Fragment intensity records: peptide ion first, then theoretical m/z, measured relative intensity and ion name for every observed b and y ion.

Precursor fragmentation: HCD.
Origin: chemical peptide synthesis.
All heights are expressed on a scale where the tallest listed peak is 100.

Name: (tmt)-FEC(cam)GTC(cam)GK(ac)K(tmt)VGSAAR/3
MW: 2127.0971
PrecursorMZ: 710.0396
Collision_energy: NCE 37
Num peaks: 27
175.119 100 y1
246.156 9 y2
317.193 9 y3
377.239 45 b1
404.225 13 y4
459.290 9 y7++
461.247 49 y5
506.281 46 b2
560.315 37 y6
572.854 22 y9++
652.869 15 y10++
666.312 15 b3
703.393 12 y11++
723.333 18 b4
731.904 27 y12++
784.902 46 b9++
811.919 33 y13++
824.381 22 b5
834.436 26 b10++
862.947 20 b11++
876.440 49 y14++
906.463 19 b12++
941.981 30 b13++
977.500 45 b14++
984.412 8 b6
1041.433 10 b7
1144.700 11 y9

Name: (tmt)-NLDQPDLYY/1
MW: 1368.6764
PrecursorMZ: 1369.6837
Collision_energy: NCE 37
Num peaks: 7
344.213 34 b1
457.297 14 b2
572.324 100 b3
700.383 21 b4
797.435 2 b5
912.462 23 b6
1025.547 2 b7

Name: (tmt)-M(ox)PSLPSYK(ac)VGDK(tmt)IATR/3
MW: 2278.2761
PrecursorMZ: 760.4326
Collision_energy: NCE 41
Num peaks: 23
175.119 95 y1
276.167 16 y2
347.204 27 y3
377.206 63 b1
409.276 100 y5++
460.288 21 y4
495.301 15 y7++
544.835 13 y8++
561.290 25 b3
629.888 9 y9++
674.374 29 b4
711.419 15 y10++
754.935 9 y11++
803.462 65 y12++
817.546 83 y5
860.004 11 y13++
932.573 14 y6
952.046 20 y15++
989.594 52 y7
1088.662 40 y8
1258.768 17 y9
1508.863 11 y11
1605.916 19 y12

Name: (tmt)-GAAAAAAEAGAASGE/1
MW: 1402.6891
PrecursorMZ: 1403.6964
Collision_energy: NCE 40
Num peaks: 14
148.060 2 y1
205.082 2 y2
287.192 21 b1
292.114 2 y3
358.229 50 b2
429.266 79 b3
500.303 100 b4
571.340 88 b5
642.377 60 b6
713.414 28 b7
842.457 21 b8
913.494 6 b9
970.516 6 b10
1041.553 2 b11

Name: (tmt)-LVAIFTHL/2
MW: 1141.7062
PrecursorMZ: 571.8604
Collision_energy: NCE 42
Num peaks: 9
269.161 37 y2
343.254 33 b1
370.208 5 y3
442.323 42 b2
513.360 100 b3
517.277 1 y4
626.444 70 b4
773.512 24 b5
874.560 6 b6

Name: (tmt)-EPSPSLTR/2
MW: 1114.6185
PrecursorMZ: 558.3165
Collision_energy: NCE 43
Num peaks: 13
175.119 80 y1
276.167 9 y2
287.171 3 y5++
359.213 100 b1
389.251 4 y3
456.266 7 b2
476.283 3 y4
543.298 39 b3
573.336 14 y5
660.367 5 y6
727.382 31 b5
757.420 83 y7
840.466 7 b6

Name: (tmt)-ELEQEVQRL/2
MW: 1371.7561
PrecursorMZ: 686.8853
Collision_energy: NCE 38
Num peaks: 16
132.102 6 y1
288.203 13 y2
359.213 80 b1
416.262 10 y3
472.297 39 b2
515.330 42 y4
601.339 69 b3
621.338 34 b8++
644.373 10 y5
729.398 47 b4
772.431 32 y6
858.441 100 b5
901.474 29 y7
957.509 34 b6
1014.558 35 y8
1085.568 16 b7

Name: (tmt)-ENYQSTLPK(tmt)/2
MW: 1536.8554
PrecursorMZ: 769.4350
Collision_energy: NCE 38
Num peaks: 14
359.213 19 b1
376.276 11 y1
473.256 19 b2
473.328 100 y2
586.413 11 y3
636.319 14 b3
687.460 7 y4
764.378 16 b4
774.492 13 y5
851.410 11 b5
902.551 5 y6
952.457 21 b6
1065.541 18 b7
1179.657 3 y8

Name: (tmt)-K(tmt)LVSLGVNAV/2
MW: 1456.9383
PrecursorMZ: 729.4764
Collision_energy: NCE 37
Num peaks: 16
118.086 2 y1
189.123 6 y2
303.166 3 y3
500.352 21 b5++
528.863 100 b6++
578.397 34 b7++
587.428 9 b1
635.418 49 b8++
670.937 9 b9++
700.512 5 b2
799.581 6 b3
886.613 5 b4
999.697 3 b5
1056.718 9 b6
1155.786 3 b7
1269.829 1 b8

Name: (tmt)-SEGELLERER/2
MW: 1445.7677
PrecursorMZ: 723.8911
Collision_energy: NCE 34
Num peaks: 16
175.119 100 y1
304.162 25 y2
317.202 19 b1
446.245 41 b2
460.263 34 y3
501.272 8 y8++
572.314 24 b8++
632.309 40 b4
636.835 80 b9++
745.393 26 b5
815.473 19 y6
858.477 26 b6
987.520 44 b7
1001.537 35 y8
1143.621 20 b8
1272.663 63 b9

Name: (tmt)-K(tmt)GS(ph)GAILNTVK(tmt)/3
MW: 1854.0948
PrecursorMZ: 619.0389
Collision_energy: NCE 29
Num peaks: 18
294.218 8 b1++
322.728 10 b2++
376.276 98 y1
406.228 18 b3++
434.738 4 b4++
470.257 86 b5++
475.344 59 y2
526.799 100 b6++
576.392 65 y3
583.341 62 b7++
640.362 30 b8++
690.435 97 y4
690.886 4 b9++
740.420 5 b10++
803.519 72 y5
916.603 22 y6
987.640 5 y7
1044.661 21 y8

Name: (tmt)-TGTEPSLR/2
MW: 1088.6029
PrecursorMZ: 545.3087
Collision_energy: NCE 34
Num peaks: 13
175.119 53 y1
288.203 5 y2
331.218 12 b1
388.239 4 b2
472.288 100 y4
489.287 11 b3
601.330 3 y5
618.330 92 b4
702.378 3 y6
715.382 1 b5
759.400 14 y7
802.414 24 b6
915.498 14 b7

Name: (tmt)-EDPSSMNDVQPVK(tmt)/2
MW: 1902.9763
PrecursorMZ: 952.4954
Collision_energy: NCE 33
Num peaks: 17
359.213 16 b1
376.276 36 y1
474.240 100 b2
572.397 68 y3
658.325 5 b4
700.456 7 y4
745.357 5 b5
799.524 16 y5
876.397 5 b6
914.551 3 y6
990.440 3 b7
1028.594 4 y7
1105.467 18 b8
1204.535 8 b9
1332.594 9 b10
1430.751 13 y11
1528.715 3 b12